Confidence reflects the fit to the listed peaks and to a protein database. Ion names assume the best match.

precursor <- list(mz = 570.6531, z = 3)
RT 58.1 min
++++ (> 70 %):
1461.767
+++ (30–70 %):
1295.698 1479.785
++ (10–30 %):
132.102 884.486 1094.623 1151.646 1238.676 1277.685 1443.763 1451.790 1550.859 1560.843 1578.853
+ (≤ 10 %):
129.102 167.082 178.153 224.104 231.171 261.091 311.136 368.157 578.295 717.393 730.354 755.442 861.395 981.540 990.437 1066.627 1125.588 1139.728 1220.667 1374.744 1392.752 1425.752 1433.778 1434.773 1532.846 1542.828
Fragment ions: 132.10 (y1), 231.17 (y2), 755.44 (b6), 884.49 (b7), 981.54 (b8), 1066.63 (a9), 1094.62 (b9), 1151.65 (b10), 1220.67 (b11-H2O), 1238.68 (b11), 1277.69 (b12-H2O), 1295.70 (b12), 1374.74 (b13-H2O), 1392.75 (b13), 1425.75 (y14), 1451.79 (a14), 1461.77 (b14-H2O), 1479.79 (b14), 1550.86 (a15), 1560.84 (b15-H2O), 1578.85 (b15)
Putative peptide: KRLEVEEPLGSGPSVL
Assignment confidence: 0.99
PTMs: none
Molecular formula: C75H128N20O25
Monoisotopic mass: 1708.9359 Da
Source protein: Lamin-B2 (LMNB2, Q03252)
Position in protein: 437-452
Taxon: Homo sapiens
Residues the ladder does not order: K1-R2, L3-E6

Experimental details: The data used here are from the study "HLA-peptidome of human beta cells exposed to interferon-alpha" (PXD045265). Species sampled: Homo sapiens. Sample conditions: strain: ECN90 beta-cell line; material: pancreatic beta cells; treatment: interferon-alpha; fraction: odd HPLC fractions pool. Which protease was used? None; the peptides were measured undigested. Spectra from Q Exactive HF.